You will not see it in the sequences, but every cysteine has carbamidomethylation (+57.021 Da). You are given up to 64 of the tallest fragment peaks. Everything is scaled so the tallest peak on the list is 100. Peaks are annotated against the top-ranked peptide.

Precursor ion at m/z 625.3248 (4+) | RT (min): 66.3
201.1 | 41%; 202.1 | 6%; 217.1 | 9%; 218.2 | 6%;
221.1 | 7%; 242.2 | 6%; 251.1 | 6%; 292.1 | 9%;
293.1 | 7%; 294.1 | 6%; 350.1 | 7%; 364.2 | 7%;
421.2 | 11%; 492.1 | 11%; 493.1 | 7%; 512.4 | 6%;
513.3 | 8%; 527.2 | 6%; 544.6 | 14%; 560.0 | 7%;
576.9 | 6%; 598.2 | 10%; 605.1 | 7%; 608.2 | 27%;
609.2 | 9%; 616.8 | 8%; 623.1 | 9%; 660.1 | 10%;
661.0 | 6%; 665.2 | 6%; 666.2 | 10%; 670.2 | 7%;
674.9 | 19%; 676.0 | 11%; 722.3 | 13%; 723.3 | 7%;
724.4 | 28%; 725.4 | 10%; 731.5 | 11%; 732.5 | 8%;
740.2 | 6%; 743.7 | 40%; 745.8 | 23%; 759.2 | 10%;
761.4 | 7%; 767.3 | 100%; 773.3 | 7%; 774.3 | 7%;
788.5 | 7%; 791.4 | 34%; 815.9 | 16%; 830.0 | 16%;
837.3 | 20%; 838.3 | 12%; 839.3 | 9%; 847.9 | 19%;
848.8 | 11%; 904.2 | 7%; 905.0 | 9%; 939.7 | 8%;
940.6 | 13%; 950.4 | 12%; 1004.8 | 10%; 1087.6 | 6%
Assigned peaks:
201.1  b2
492.1  b5
544.6  y10^2
576.9  b11-18^2
605.1  y6-18
608.2  y11^2
623.1  y6
722.3  y13^2
724.4  y7
725.4  y7+i
837.3  y8
838.3  y8+i
847.9  y15^2
904.2  y16^2
939.7  y17^2
950.4  y9
1087.6  y10
Possible peptides:
* SLAGYEAILHDIQHLLTGNM(+15.99)SAK - 0.99
PTMs: oxidation on M20; Formula: C109H176N30O35S; Calculated mass: 2497.2635 Da; Mass error: +2.6 ppm; Share of listed intensity explained: 31%; Bonds covered: 12 of 22; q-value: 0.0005; Source protein: L-Ala-D/L-Glu epimerase (ykfB, O34508); Location: 78-100; Species: Bacillus subtilis; Precursor neutral mass: 2497.270 Da; Order taken from the database: S1-L2, A3-Y5, L9-H10, D11-I12, G18-K23

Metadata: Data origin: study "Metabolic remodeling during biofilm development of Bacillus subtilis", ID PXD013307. The sample analysed here came from Bacillus subtilis subsp. subtilis NCIB 3610 = ATCC 6051 = DSM 10. Experimental condition: strain: NCIB 3610; material: pellicle biofilm cells; time: 32 h. Cleaved with trypsin. Fragmentation method: HCD. MS2 resolution: low (0.5 m/z tolerance).